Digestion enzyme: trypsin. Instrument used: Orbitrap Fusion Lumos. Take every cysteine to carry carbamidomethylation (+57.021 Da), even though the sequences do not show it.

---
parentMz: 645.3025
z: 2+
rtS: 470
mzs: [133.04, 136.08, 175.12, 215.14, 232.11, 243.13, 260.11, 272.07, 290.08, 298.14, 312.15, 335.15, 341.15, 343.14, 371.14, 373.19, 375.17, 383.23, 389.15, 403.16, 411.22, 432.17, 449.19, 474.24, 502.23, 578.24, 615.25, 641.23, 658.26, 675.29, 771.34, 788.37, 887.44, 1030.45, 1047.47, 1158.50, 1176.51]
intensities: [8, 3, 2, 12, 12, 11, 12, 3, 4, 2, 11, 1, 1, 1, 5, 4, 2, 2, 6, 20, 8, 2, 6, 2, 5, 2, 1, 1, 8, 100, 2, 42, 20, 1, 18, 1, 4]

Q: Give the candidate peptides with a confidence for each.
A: IECVLPENCR (0.99)

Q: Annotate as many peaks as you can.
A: y1 175.12; y2 335.15; y3 449.19; y4 578.24; y5 675.29; y6 788.37; y7 887.44; y8 1047.47; y9 1176.51; b2 243.13; b3 403.16; b4 502.23; y3-NH3 432.17; y5-NH3 658.26; y6-NH3 771.34; y8-NH3 1030.45; y9-H2O 1158.50; a2 215.14; a3 375.17; a4 474.24; internal CV-CO 232.11; internal CV 260.11; internal EC-H2O 272.07; internal EC 290.08; internal PEN 341.15; internal ECV-H2O 371.14; internal CVL 373.19; internal ECV 389.15; immonium C(cam) 133.04

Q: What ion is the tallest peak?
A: m/z 675.29 corresponds to y5, i.e. the last 5 residues (PENCR), charge 1+.

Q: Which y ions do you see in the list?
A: y1, y2, y3, y4, y5, y6, y7, y8 and y9.